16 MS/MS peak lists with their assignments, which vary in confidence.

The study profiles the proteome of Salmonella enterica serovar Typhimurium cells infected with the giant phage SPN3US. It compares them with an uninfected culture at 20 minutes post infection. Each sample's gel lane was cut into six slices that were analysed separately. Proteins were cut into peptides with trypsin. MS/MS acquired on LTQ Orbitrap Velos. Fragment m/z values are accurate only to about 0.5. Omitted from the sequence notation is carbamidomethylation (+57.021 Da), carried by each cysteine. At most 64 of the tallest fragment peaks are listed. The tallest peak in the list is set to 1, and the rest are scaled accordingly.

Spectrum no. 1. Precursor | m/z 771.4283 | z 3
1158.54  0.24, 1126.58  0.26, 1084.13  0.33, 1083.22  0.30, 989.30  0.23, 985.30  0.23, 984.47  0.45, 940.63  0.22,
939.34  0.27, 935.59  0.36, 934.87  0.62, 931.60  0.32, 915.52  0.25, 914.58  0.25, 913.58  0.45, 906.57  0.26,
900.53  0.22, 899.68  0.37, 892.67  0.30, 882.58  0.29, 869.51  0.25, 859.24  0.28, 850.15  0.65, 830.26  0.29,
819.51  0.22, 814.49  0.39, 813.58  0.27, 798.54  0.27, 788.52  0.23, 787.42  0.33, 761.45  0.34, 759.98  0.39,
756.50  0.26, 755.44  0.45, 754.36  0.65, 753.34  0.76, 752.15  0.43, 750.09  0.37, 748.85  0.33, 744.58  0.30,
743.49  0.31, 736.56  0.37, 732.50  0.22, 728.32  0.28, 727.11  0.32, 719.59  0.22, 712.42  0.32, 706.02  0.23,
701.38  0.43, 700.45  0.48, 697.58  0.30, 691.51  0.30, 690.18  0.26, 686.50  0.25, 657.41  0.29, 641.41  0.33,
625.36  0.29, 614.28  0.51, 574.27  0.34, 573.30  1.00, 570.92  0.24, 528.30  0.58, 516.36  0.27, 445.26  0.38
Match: AGDTVAVFGLGGIGLAVIQGAVQAK
Estimated probability: 90%
Share of listed intensity explained: 38%
Residues the ladder does not order: A1-A6, G9-L10, G11-I13, G14-A16, V22-K25
Assigned peaks:
y4 445.26
y5 516.36
y6 573.30
y7 701.38
y8 814.49
y9 913.58
y18(2+) 850.15
y19(2+) 899.68
b7 614.28
b8 761.45
b10 931.60
b13 1158.54
b16(2+) 700.45
b17(2+) 750.09
b13-H2O(2+) 570.92
y15(2+) or b16-H2O(2+) 691.51
b21(2+) or y20(2+) 934.87
y10 or y21(2+) 984.47
y6 isotope 574.27
y9 isotope 914.58

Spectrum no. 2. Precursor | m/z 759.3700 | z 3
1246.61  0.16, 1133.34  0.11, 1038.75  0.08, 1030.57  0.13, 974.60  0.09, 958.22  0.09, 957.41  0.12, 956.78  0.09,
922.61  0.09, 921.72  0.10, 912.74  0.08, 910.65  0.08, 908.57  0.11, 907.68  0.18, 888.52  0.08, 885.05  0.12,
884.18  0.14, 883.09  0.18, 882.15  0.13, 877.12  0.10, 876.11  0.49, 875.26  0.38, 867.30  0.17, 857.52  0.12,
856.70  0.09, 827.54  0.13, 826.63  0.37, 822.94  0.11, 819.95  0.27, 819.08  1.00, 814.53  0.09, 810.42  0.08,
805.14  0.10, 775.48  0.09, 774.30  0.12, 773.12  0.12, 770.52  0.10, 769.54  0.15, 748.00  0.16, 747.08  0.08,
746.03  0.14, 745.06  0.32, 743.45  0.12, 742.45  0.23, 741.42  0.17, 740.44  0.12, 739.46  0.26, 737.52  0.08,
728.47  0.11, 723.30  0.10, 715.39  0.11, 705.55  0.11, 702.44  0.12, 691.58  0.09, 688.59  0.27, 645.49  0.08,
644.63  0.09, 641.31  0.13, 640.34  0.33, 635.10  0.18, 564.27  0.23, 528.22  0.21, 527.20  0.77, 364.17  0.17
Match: FGVEMPITEEIYQVLYCGK
Estimated probability: 99%
Share of listed intensity explained: 40%
Residues the ladder does not order: F1-M5, P6-I7, T8-I11, C17-K19
Assigned peaks:
y3 364.17
y4 527.20
y5 640.34
y6 739.46
y7 867.30
y8 1030.57
b5 564.27
b7 774.30
b11 1246.61
b12(2+) 705.55
b13(2+) 769.54
b14(2+) 819.08
b15(2+) or b8 875.26
y4 isotope 528.22
y5 isotope 641.31
y6 isotope 740.44

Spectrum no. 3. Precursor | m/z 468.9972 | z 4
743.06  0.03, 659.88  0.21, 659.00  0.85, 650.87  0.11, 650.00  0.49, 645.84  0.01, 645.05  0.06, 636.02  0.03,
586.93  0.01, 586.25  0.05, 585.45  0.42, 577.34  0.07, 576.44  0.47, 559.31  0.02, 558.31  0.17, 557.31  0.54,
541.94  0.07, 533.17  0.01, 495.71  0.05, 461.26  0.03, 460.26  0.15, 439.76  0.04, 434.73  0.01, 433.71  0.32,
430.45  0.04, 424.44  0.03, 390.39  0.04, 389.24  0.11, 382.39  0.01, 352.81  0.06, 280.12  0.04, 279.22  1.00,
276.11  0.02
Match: YHHLLVDGFSFPAITR
Estimated probability: 99%
Share of listed intensity explained: 79%
Residues the ladder does not order: Y1-F9, I14-R16
Assigned peaks:
y3 389.24
y4 460.26
y5 557.31
y5(2+) 279.22
y6(2+) 352.81
b9(2+) 541.94
b10(2+) 585.45
b11(2+) 659.00
b13(2+) 743.06
b10-H2O(2+) 576.44
b11-H2O(2+) 650.00
y3 isotope 390.39
y4 isotope 461.26
y5 isotope 558.31

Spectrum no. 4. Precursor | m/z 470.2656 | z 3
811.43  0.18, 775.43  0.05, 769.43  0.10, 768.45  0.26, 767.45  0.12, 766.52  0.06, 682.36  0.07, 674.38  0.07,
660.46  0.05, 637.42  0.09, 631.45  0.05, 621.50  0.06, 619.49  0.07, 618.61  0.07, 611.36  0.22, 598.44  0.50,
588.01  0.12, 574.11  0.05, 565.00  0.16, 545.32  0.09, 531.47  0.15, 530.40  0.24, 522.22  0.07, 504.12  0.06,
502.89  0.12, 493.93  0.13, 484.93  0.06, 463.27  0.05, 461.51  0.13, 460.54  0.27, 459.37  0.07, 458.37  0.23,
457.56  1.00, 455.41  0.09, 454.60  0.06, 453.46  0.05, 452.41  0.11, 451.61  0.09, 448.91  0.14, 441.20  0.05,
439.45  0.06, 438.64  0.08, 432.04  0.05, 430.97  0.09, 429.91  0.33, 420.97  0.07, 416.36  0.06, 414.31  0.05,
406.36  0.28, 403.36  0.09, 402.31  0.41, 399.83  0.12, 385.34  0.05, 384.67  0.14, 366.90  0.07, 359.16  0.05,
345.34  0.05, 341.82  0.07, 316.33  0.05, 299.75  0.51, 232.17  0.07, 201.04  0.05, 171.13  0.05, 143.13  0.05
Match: VNQLGVAEPVVQR
Estimated probability: 99%
Share of listed intensity explained: 29%
Residues the ladder does not order: V1-V6, P9-V10, V11-R13
Assigned peaks:
y3 402.31
y5 598.44
y5(2+) 299.75
y7(2+) 399.83
b6 611.36
b7 682.36
b7(2+) 341.82
b8 811.43
b8(2+) 406.36
y3 isotope 403.36

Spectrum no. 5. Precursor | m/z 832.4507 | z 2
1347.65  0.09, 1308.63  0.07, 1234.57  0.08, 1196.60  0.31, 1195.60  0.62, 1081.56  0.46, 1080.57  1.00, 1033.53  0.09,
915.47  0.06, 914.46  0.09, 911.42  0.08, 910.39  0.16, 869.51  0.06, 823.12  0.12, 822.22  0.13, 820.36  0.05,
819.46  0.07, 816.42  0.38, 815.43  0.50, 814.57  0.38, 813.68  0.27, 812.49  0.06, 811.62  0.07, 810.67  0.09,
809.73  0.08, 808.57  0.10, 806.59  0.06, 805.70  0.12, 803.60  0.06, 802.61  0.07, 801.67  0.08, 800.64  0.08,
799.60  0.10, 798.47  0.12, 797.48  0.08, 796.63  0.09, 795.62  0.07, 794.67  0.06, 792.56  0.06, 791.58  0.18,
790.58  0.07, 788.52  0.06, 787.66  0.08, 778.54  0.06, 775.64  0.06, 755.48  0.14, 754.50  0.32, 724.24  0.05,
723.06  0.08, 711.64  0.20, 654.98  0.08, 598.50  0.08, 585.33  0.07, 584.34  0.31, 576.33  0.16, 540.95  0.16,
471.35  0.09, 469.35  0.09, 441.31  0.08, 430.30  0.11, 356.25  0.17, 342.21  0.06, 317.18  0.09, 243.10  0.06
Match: LELIDPNDPQVIAAR
Estimated probability: 99%
Share of listed intensity explained: 53%
Residues the ladder does not order: L1-E2, P6-N7, P9-V11, A13-R15
Assigned peaks:
y3 317.18
y4 430.30
y7 754.50
y8 869.51
y10 1080.57
y10(2+) 540.95
y11 1195.60
y11(2+) 598.50
y12 1308.63
y12(2+) 654.98
y13(2+) 711.64
b2 243.10
b3 356.25
b4 469.35
b5 584.34
b7 795.62
b8 910.39
b11 1234.57
b12 1347.65
b7-NH3 778.54
a4 441.31
b5 isotope 585.33
y7 isotope 755.48
b8 isotope 911.42
y10 isotope 1081.56
y11 isotope 1196.60

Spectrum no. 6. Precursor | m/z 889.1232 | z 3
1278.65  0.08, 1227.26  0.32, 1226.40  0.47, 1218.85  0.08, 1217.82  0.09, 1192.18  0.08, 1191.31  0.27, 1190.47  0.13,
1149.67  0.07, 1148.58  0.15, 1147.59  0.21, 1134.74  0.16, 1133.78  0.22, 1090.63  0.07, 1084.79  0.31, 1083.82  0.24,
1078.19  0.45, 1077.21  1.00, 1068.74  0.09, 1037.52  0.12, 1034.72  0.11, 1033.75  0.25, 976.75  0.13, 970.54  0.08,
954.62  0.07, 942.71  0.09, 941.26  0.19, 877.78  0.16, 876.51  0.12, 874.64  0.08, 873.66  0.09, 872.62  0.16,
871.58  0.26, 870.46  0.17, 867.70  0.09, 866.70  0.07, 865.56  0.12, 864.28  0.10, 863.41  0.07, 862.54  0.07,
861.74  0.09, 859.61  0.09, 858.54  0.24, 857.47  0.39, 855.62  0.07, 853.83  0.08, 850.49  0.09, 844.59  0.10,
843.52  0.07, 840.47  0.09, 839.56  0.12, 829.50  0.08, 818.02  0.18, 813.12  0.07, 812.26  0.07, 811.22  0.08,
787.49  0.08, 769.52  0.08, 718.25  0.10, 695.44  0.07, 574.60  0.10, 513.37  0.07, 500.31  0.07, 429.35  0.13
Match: TLANLSNALFDAGVMPYYLHVLDK
Estimated probability: 90%
Share of listed intensity explained: 37%
Residues the ladder does not order: L9-F10, D11-A12, G13-V14, P16-K24
Assigned peaks:
y9 1147.59
y9(2+) 574.60
y10 1278.65
y12(2+) 718.25
y14(2+) 811.22
y16(2+) 941.26
y17(2+) 976.75
y18(2+) 1033.75
y19(2+) 1077.21
y20(2+) 1133.78
y21(2+) 1190.47
y22(2+) 1226.40
y22(3+) 818.02
y23(3+) 855.62
b5 513.37
y7-NH3 or a9 870.46
y9 isotope 1148.58

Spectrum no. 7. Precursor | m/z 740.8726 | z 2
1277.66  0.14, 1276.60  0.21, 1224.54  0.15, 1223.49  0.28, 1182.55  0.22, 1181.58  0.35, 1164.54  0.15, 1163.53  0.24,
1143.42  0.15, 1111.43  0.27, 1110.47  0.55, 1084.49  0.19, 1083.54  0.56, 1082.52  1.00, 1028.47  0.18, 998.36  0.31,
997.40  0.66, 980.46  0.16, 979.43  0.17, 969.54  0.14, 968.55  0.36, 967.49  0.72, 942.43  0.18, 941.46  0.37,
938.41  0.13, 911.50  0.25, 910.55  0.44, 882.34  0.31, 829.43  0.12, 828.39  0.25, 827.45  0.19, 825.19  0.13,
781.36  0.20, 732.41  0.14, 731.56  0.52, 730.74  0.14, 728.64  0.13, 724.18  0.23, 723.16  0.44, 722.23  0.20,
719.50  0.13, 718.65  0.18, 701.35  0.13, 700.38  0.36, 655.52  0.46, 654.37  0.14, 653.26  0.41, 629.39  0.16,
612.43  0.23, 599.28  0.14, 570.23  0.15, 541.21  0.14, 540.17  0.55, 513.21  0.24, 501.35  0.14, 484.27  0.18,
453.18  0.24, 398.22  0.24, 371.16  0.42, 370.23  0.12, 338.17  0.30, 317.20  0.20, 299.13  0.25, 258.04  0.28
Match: AWLLDTQISDYR
Estimated probability: 99%
Share of listed intensity explained: 47%
Residues the ladder does not order: A1-W2, Y11-R12
Assigned peaks:
y2 338.17
y3 453.18
y4 540.17
y5 653.26
y6 781.36
y7 882.34
y8 997.40
y9 1110.47
y10 1223.49
y10(2+) 612.43
b2 258.04
b3 371.16
b4 484.27
b5 599.28
b6 700.38
b7 828.39
b8 941.46
b9 1028.47
b10 1143.42
y8-H2O 979.43
precursor-H2O(2+) 731.56
y4 isotope 541.21
y5 isotope 654.37
b6 isotope 701.35
b7 isotope 829.43
b8 isotope 942.43
y8 isotope 998.36
y9 isotope 1111.43
y10 isotope 1224.54

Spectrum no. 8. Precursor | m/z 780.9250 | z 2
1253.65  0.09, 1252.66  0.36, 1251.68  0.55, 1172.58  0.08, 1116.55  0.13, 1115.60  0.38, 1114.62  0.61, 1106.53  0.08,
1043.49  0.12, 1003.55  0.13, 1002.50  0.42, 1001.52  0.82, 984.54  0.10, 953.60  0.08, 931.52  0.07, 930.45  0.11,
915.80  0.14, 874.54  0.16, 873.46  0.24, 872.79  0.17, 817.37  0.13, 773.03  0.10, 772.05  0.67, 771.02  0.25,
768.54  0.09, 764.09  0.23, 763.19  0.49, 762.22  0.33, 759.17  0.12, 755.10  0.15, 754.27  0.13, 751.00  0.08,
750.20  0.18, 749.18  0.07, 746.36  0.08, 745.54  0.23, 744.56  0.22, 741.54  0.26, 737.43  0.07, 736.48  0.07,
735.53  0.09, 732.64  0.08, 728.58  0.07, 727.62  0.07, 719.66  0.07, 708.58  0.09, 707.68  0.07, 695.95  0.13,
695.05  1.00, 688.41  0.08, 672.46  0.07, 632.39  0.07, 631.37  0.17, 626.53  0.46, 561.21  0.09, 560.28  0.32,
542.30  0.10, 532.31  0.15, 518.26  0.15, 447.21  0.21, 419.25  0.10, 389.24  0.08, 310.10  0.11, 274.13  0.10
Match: ATHHIQEIIELTR
Estimated probability: 50%
Other possibilities: ATHHIQEIIEITR (confidence 50%)
Leucine and isoleucine cannot be told apart here.
Assigned peaks, assuming the first:
y3 389.24
y4 518.26
y5 631.37
y6 744.56
y7 873.46
y8 1001.52
y9 1114.62
y10 1251.68
y10(2+) 626.53
y11(2+) 695.05
y12(2+) 745.54
b3 310.10
b4 447.21
b5 560.28
b6 688.41
b7 817.37
b8 930.45
b9 1043.49
b10 1172.58
y8-NH3 984.54
b5-H2O 542.30
a4 419.25
a5 532.31
precursor-H2O(2+) 772.05
b5 isotope 561.21
y5 isotope 632.39
y7 isotope 874.54
b8 isotope 931.52
y8 isotope 1002.50
y9 isotope 1115.60
y10 isotope 1252.66

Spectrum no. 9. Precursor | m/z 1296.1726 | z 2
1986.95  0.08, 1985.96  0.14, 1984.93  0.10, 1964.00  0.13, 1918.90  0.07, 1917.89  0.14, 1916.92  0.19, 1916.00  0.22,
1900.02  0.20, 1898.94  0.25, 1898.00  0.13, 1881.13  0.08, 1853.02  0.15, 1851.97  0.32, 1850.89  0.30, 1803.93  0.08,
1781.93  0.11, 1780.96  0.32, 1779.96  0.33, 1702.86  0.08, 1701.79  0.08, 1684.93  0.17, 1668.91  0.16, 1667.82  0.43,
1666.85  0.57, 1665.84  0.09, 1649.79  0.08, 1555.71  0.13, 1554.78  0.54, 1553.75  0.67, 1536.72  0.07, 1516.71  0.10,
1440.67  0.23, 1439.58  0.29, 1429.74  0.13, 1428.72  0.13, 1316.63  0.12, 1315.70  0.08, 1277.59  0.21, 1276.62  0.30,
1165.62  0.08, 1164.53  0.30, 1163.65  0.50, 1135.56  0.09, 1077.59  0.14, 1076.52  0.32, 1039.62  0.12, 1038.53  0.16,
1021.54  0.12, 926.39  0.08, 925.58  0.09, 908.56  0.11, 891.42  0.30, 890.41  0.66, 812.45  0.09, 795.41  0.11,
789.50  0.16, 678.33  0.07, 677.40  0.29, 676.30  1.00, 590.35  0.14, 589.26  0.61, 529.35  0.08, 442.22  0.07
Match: LGVENDIALLNYLSSVTLSPTDKE
Estimated probability: 99%
Share of listed intensity explained: 87%
Residues the ladder does not order: L1-D6, S15-V16, P20-E24
Assigned peaks:
y5 589.26
y6 676.30
y7 789.50
y8 890.41
y10 1076.52
y11 1163.65
y12 1276.62
y13 1439.58
y14 1553.75
y15 1666.85
y16 1779.96
y17 1850.89
y18 1964.00
b8 812.45
b9 925.58
b10 1038.53
b12 1315.70
b13 1428.72
b16 1701.79
b18 1916.00
y14-NH3 1536.72
y15-NH3 1649.79
b8-NH3 795.41
b9-NH3 908.56
b10-NH3 1021.54
b11-NH3 1135.56
b16-NH3 1684.93
b18-H2O 1898.00
b18-NH3 1898.94
b19-NH3 1985.96
y5 isotope 590.35
y6 isotope 677.40
y8 isotope 891.42
b10 isotope 1039.62
y10 isotope 1077.59
y11 isotope 1164.53
y12 isotope 1277.59
b13 isotope 1429.74
y13 isotope 1440.67
y14 isotope 1554.78
y15 isotope 1667.82
b16 isotope 1702.86
y16 isotope 1780.96
y17 isotope 1851.97
b18-NH3 isotope 1900.02
b18 isotope 1916.92
b19-NH3 isotope 1986.95

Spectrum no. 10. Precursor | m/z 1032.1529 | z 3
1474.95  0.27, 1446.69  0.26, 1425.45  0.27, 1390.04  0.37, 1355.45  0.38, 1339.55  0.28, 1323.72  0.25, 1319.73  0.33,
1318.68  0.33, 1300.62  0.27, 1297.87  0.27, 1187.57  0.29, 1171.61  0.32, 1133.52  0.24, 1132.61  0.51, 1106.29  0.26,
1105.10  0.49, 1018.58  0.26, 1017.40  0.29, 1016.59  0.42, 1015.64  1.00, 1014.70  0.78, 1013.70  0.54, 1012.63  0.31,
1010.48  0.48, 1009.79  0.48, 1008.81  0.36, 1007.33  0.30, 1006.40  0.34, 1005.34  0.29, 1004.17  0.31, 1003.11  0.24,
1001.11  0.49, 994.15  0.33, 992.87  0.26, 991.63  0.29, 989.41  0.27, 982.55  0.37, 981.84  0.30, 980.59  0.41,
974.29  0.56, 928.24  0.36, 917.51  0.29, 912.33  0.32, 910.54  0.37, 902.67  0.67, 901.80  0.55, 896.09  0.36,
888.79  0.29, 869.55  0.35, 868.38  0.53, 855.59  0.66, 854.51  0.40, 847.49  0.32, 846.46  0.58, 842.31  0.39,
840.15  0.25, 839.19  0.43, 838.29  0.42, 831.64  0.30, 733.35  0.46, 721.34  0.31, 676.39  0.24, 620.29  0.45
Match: YGCDISGPATNAQEAIQWTYFGYLAAVK
Estimated probability: 90%
Share of listed intensity explained: 21%
Residues the ladder does not order: Y1-G7, P8-I16, T19-Y20, G22-Y23, L24-A25
Assigned peaks:
y7 721.34
y8 868.38
y10 1132.61
y11 1318.68
y12 1446.69
y21(2+) 1171.61
b17(2+) 888.79
b21(2+) 1187.57
b23(2+) 1297.87
b25(2+) 1390.04
b26(2+) 1425.45
b27(2+) 1474.95
y24(2+) or y11-H2O 1300.62
y8 isotope 869.55
y10 isotope 1133.52
y11 isotope 1319.73

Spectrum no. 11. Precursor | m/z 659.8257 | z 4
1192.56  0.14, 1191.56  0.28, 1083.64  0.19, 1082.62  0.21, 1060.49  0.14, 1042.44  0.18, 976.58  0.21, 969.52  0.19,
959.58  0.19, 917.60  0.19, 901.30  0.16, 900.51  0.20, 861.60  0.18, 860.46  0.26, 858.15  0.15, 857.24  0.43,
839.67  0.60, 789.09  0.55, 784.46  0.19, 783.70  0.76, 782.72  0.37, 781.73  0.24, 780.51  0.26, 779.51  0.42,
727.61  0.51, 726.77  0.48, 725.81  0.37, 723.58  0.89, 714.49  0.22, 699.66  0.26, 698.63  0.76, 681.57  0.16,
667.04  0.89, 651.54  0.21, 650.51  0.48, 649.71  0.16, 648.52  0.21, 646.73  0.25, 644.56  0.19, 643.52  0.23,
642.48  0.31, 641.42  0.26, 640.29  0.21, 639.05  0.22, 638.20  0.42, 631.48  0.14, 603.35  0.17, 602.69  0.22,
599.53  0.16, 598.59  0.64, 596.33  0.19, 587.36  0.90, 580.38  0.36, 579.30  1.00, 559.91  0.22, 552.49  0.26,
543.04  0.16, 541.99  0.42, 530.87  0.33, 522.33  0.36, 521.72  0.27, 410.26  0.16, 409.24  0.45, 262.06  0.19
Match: QGVLEEFGVTMIGATADAIDKAEDR
Estimated probability: 90%
Share of listed intensity explained: 26%
Residues the ladder does not order: Q1-V9, A14-T15, A16-R25
Assigned peaks:
y10(2+) 552.49
y12(2+) 638.20
y13(2+) 667.04
y14(2+) 723.58
y15(2+) 789.09
y16(2+) 839.67
b9 959.58
b10 1060.49
b11 1191.56
b13(2+) 681.57
y8-NH3 900.51
b10-H2O 1042.44
b8 or b17(2+) 860.46
y8 or y18(2+) 917.60
b11 isotope 1192.56

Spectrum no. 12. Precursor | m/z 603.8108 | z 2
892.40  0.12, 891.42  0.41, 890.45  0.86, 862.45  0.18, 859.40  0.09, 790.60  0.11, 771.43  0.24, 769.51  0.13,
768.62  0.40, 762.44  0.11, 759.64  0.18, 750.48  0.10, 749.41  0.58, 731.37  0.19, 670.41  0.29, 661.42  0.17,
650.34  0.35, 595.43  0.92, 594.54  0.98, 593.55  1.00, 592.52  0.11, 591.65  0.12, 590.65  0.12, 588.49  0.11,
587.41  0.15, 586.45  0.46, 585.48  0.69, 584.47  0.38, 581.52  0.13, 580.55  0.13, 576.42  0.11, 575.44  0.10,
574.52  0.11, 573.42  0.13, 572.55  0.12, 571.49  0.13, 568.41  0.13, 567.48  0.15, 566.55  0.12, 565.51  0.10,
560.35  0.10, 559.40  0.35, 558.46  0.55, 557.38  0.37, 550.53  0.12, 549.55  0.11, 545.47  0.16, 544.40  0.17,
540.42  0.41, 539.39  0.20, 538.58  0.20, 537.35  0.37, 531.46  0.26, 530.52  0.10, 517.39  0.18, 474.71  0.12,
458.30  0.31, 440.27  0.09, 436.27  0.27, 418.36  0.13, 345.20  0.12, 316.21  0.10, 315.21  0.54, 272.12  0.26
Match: GSEAIVLTDSSK
Estimated probability: 99%
Share of listed intensity explained: 20%
Residues the ladder does not order: G1-A4, D9-K12
Assigned peaks:
y4 436.27
y5 537.35
y6 650.34
y7 749.41
y8 862.45
b4 345.20
b5 458.30
b6 557.38
b7 670.41
b8 771.43
b5-H2O 440.27
y7 isotope 750.48

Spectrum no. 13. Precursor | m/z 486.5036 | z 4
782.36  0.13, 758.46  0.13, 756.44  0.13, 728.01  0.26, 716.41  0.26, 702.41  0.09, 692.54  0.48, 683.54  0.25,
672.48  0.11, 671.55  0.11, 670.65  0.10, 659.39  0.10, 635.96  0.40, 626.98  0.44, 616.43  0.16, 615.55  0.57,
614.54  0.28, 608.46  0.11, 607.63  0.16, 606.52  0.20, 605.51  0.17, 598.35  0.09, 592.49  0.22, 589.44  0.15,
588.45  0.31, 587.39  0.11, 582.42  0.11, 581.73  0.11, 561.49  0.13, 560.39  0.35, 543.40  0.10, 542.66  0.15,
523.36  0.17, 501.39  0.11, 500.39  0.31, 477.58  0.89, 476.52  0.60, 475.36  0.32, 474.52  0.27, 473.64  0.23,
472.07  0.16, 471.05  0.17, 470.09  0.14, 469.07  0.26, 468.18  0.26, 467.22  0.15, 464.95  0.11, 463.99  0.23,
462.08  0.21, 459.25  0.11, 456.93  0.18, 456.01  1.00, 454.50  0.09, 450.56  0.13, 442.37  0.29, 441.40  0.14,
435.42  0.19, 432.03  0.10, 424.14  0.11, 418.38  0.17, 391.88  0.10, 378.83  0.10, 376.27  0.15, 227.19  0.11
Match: KYGHDIPDSAVSLAINSR
Estimated probability: 99%
Share of listed intensity explained: 21%
Residues the ladder does not order: K1-I6, P7-V11, N16-R18
Assigned peaks:
y3 376.27
y5 560.39
y12(2+) 615.55
b11(2+) 592.49
b12(2+) 635.96
b13(2+) 692.54
b14(2+) 728.01
b12-H2O(2+) 626.98
y5 isotope 561.49

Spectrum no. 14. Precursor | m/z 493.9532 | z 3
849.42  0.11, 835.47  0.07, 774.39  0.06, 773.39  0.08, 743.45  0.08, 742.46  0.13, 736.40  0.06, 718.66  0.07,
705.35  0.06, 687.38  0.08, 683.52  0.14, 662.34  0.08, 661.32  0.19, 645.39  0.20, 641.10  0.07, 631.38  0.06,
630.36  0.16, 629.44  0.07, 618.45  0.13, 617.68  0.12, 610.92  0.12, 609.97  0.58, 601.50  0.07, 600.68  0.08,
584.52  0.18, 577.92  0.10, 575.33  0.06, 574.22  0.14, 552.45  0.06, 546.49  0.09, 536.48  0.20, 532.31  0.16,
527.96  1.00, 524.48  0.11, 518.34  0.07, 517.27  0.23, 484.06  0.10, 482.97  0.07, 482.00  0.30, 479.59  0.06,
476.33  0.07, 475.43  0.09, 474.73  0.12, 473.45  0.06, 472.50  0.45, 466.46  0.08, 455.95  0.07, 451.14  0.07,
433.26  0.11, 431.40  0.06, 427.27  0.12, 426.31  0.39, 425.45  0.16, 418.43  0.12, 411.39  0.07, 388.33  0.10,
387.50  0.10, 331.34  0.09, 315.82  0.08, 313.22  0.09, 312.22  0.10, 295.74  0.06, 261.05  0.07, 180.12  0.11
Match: AGALIAPIQIVEER
Estimated probability: 99%
Share of listed intensity explained: 33%
Residues the ladder does not order: A1-A3, A6-I8, E12-R14
Assigned peaks:
y3 433.26
y4 532.31
y5 645.39
y6 773.39
y6(2+) 387.50
y9(2+) 527.96
y10(2+) 584.52
y11(2+) 641.10
b5 426.31
b9 835.47
b9(2+) 418.43
b10(2+) 474.73
b11(2+) 524.48
b5 isotope 427.27

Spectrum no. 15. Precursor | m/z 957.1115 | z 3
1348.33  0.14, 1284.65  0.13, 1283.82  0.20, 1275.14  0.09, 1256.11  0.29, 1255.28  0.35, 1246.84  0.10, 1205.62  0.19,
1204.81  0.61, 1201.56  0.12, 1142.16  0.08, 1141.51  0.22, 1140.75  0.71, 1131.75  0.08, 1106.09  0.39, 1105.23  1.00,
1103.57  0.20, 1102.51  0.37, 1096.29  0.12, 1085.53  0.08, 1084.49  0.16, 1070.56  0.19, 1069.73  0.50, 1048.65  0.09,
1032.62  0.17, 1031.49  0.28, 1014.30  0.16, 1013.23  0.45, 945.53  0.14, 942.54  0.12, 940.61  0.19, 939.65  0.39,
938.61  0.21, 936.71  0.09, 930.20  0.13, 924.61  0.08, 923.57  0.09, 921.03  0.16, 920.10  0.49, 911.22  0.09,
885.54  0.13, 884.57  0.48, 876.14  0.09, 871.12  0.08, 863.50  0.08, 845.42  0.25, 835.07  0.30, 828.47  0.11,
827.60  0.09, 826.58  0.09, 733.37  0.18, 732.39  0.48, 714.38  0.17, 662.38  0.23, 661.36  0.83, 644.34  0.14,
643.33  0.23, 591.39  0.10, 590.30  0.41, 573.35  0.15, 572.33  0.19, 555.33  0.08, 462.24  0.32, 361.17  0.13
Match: LAQM[Oxidation]QQLSHQDDDAAVAADLAAQTGER
Estimated probability: 99%
Share of listed intensity explained: 67%
Residues the ladder does not order: L1-A15, A18-D19
Assigned peaks:
y3 361.17
y4 462.24
y5 590.30
y6 661.36
y7 732.39
y8 845.42
y10 1031.49
y11 1102.51
y12 1201.56
b15(2+) 835.07
b16(2+) 884.57
b17(2+) 920.10
b19(2+) 1013.23
b20(2+) 1069.73
b21(2+) 1105.23
b22(2+) 1140.75
b23(2+) 1204.81
b24(2+) 1255.28
b25(2+) 1283.82
b26(2+) 1348.33
y5-H2O 572.33
y6-H2O 643.33
y7-H2O 714.38
y8-NH3 828.47
b22-H2O(2+) 1131.75
y6 isotope 662.38
y7 isotope 733.37
y10 isotope 1032.62
y11 isotope 1103.57

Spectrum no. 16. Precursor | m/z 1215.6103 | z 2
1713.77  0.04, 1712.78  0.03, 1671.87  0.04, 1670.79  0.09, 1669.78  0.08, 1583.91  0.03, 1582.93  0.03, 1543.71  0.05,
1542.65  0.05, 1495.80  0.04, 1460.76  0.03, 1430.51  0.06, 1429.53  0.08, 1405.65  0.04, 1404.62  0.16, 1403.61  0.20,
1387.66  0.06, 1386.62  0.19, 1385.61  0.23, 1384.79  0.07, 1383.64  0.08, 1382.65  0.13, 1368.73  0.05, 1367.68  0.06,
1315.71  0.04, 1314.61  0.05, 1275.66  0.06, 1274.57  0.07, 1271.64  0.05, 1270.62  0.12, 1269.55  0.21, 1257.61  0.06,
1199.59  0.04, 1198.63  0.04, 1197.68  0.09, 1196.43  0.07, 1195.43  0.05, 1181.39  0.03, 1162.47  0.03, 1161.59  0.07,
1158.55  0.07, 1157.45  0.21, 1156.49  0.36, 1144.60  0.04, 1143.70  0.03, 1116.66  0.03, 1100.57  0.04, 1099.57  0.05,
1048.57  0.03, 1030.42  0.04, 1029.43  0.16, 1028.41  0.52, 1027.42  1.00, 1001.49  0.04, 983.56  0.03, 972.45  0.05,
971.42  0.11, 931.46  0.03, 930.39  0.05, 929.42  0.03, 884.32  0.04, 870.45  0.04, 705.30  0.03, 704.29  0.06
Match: GETVAFLGLLDTWPPETQNWR
Estimated probability: 90%
Share of listed intensity explained: 52%
Residues the ladder does not order: G1-L7, G8-L9, T12-W13, P15-E16, T17-R21
Assigned peaks:
y5 704.29
y7 930.39
y8 1027.42
y10 1314.61
y11 1429.53
y12 1542.65
y14 1712.78
b10 1001.49
b11 1116.66
b13 1403.61
y9-H2O 1195.43
y9-NH3 1196.43
b9-H2O 870.45
b10-H2O 983.56
b12-H2O 1199.59
b13-H2O 1385.61
y5 isotope 705.30
y7 isotope 931.46
y8 isotope 1028.41
y10 isotope 1315.71
b13-H2O isotope 1386.62
b13 isotope 1404.62
y11 isotope 1430.51
y12 isotope 1543.71
y14 isotope 1713.77